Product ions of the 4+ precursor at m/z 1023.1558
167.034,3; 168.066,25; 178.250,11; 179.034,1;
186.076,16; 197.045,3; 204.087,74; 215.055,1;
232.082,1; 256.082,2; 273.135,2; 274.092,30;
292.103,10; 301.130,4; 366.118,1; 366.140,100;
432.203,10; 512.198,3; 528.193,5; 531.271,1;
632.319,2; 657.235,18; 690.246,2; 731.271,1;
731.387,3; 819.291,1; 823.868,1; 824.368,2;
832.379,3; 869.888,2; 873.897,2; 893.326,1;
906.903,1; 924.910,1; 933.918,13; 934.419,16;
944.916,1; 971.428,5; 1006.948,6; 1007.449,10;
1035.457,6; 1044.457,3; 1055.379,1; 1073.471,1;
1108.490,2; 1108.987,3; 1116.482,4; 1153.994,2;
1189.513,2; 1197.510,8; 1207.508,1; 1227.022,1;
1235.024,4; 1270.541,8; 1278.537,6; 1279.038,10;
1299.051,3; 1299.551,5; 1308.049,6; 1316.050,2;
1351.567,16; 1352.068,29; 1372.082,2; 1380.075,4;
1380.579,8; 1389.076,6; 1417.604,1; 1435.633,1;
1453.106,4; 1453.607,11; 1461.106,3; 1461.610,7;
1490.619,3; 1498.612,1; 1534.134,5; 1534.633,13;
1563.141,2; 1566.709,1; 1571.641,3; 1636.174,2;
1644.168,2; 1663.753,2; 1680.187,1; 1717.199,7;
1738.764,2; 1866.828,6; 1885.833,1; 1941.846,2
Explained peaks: 432.203: y3 +PC[Carbamidomethyl]R; 531.271: y4 +V; 632.319: y5 +T; 731.387: y6 +V; 301.130: b2 +HY; 273.135: a2; 168.066: oxonium HexNAc-2H2O; 186.076: oxonium HexNAc-H2O; 204.087: oxonium HexNAc; 274.092: oxonium NeuAc-H2O; 292.103: oxonium NeuAc; 366.140: oxonium HexHexNAc; 512.198: oxonium HexHexNAcFuc; 528.193: oxonium Hex2HexNAc; 657.235: oxonium HexHexNAcNeuAc; 832.379: Y0 2+; 933.918: Y1 2+; 1006.948: Y1+Fuc 2+; 1035.457: Y2 2+; 1108.490: Y2+Fuc 2+; 1116.482: Y3 2+; 1197.510: Y4 2+; 1278.537: Y5 2+; 1663.753: Y0; 1866.828: Y1; 934.419: Y1 2+ isotope; 1007.449: Y1+Fuc 2+ isotope; 1108.987: Y2+Fuc 2+ isotope; 1279.038: Y5 2+ isotope
Best match: HYTN[Glycan:HexNAc5Hex6Fuc1NeuAc1]SSQDVTVPC[Carbamidomethyl]R with an M+1 precursor
Assignment confidence: 90%
Next best: n/a
Theoretical neutral mass: 4087.6092 Da
Share of listed intensity explained: 64%
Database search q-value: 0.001
Precursor neutral mass: 4088.594 Da (M+1 peak)

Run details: The biological source of the sample is Homo sapiens. Proteins were digested with trypsin. Fragment spectra were generated by HCD and measured on Orbitrap Fusion Lumos.